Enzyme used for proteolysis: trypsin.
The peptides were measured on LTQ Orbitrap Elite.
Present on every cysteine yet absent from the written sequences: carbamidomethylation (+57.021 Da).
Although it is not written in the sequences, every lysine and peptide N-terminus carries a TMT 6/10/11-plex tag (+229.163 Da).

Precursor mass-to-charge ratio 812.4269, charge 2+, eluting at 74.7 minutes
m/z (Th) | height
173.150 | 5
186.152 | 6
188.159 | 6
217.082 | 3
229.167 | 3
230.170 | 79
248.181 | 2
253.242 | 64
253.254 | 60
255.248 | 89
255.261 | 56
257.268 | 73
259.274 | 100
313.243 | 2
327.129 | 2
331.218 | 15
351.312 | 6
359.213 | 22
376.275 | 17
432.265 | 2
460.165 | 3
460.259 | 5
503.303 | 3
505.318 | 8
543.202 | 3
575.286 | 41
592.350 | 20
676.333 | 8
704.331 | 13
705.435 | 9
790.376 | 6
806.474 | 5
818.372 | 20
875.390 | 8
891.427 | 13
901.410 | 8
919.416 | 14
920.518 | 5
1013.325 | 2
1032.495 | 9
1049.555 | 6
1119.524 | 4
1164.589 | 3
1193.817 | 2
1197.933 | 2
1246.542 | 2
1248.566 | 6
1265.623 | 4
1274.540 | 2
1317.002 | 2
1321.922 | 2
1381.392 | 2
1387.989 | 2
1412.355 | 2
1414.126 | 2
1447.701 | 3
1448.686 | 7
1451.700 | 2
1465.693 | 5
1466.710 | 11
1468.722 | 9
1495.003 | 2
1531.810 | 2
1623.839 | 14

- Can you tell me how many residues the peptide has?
  10 residues in total.

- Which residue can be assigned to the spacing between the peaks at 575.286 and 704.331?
  Observed difference: 129.045. Matching residue: glutamate (E). Residue mass: 129.043.

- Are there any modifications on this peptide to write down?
  No, there is none to report.

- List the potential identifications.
  ETDENTISEK
Confidence in the match: 99%

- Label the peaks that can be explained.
  whole tag: 230.170
a1: 331.218
b1: 359.213
y1: 376.275
a2: 432.265
int. TDEN: 460.165
b2: 460.259
y2: 505.318
b3: 575.286
y3: 592.350
a4: 676.333
b4: 704.331
y4: 705.435
a5: 790.376
y5: 806.474
b5: 818.372
a6: 891.427
b6-H2O: 901.410
b6: 919.416
y6: 920.518
b7: 1032.495
y7: 1049.555
b8: 1119.524
y8: 1164.589
b9: 1248.566
y9: 1265.623
parent: 1623.839

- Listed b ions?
  b1, b2, b3, b4, b5, b6, b7, b8 and b9.

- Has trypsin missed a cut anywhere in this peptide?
  None were missed.

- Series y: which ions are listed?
  y1, y2, y3, y4, y5, y6, y7, y8 and y9.

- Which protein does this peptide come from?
  Small subunit ribosomal protein S22 (MGAL_10B065374, A0A8B6G750), residues 329 to 338.